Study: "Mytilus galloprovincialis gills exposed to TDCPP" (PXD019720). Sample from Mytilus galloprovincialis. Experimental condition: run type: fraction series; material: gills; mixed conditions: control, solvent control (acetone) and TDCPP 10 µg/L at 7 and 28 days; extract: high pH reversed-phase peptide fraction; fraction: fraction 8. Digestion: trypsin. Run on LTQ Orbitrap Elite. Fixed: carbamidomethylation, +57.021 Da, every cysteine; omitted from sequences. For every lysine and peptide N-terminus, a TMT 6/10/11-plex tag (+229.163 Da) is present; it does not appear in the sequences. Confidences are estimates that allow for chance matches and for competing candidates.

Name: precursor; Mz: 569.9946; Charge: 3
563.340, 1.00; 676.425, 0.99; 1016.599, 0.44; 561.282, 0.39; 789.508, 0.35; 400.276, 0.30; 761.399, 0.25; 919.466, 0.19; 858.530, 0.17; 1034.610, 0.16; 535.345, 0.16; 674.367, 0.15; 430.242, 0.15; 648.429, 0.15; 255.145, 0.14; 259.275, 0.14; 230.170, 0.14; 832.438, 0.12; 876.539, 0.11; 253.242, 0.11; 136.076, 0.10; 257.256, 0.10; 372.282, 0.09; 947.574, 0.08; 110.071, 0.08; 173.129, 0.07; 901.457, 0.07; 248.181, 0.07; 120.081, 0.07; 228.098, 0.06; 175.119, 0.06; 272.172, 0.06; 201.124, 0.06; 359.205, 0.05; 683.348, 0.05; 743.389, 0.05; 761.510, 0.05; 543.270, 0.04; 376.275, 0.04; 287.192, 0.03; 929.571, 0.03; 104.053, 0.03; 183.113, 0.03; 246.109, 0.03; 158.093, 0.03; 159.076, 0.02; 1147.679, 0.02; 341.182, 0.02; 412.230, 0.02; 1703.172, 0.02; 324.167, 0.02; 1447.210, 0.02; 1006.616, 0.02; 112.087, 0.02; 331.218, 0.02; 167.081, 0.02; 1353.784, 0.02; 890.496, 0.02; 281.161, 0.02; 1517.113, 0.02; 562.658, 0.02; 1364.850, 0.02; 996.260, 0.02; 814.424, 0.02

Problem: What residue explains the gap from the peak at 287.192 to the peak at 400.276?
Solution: Measured gap 113.084 versus residue mass 113.084: a match to leucine or isoleucine (L/I).

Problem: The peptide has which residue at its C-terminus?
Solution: Arginine, i.e. R.

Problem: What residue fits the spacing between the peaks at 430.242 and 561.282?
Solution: Spacing 131.040 -> methionine (M), residue mass 131.040.

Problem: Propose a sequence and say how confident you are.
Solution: GLYLLSASIMASPR, 99%

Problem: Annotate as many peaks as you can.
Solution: y1+ (175.12); y2+ (272.17); y3+ (359.21); y4+ (430.24); y5+ (561.28); y6+ (674.37); y7+ (761.40); y8+ (832.44); y9+ (919.47); b1+ (287.19); b2+ (400.28); b3+ (563.34); b4+ (676.43); b5+ (789.51); b6+ (876.54); b7+ (947.57); b8+ (1034.61); y1-NH3+ (158.09); y2-NH3+ (255.15); y4-H2O+ (412.23); y5-H2O+ (543.27); y7-H2O+ (743.39); y8-H2O+ (814.42); y9-H2O+ (901.46); b6-H2O+ (858.53); b7-H2O+ (929.57); b8-H2O+ (1016.60); a2+ (372.28); a3+ (535.35); a4+ (648.43); a5+ (761.51); a8+ (1006.62); internal SA (159.08); internal LS-CO (173.13); internal LS-H2O (183.11); internal LS (201.12); internal SAS-H2O (228.10); internal SAS (246.11); imm. M (104.05); imm. R-NH3 (112.09); imm. Y (136.08); intact tag (230.17)

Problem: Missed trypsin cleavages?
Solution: No missed sites.

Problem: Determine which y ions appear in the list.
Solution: y1, y2, y3, y4, y5, y6, y7, y8 and y9.